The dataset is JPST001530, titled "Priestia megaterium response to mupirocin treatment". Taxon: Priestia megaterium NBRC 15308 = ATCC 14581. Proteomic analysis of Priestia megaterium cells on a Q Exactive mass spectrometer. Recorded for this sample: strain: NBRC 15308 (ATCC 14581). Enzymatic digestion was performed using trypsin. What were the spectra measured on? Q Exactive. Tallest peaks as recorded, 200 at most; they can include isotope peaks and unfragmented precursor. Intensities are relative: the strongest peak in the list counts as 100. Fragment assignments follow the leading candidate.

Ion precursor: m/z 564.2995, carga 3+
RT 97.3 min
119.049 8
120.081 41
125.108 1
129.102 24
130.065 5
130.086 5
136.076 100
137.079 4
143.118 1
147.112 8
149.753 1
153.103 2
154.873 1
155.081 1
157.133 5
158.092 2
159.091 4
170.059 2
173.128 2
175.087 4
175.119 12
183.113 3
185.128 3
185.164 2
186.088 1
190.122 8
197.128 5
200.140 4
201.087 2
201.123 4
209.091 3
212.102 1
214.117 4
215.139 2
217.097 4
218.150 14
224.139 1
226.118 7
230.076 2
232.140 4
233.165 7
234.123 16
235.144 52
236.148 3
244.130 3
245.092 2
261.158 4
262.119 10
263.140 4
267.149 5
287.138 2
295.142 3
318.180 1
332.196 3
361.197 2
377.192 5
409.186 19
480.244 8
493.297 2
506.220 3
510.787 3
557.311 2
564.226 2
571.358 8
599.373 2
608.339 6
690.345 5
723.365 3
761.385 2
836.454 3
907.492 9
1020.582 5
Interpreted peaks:
147.112,y1
218.150,y2
480.244,y4
608.339,y5
723.365,y6
836.454,y7
907.492,y8
1020.582,y9
510.787,y9(2+)
263.140,b2
129.102,y1-18
130.086,y1-17
200.140,y2-18
201.123,y2-17
235.144,a2
157.133,IA-28 internal
185.128,IA internal
214.117,VN internal
233.165,FI-28 internal
234.123,NF-28 internal
244.130,DK internal
261.158,FI internal
262.119,NF internal
267.149,FF-28 internal
295.142,FF internal
332.196,FIA internal
409.186,NFF internal
506.220,DKFD internal
120.081,imm. F
136.076,imm. Y
137.079,imm. Y M+1
236.148,a2 M+1
ID: YVNFFIAIDKFDAK
Estimated confidence: 99%
Error: +0.0 ppm
Backbone bonds with an ion: 9 of 13
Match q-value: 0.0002
Species: Priestia megaterium
Observed mass: 1689.877 Da
Residues the ladder does not order: Y1-V2, N3-F5, F11-D12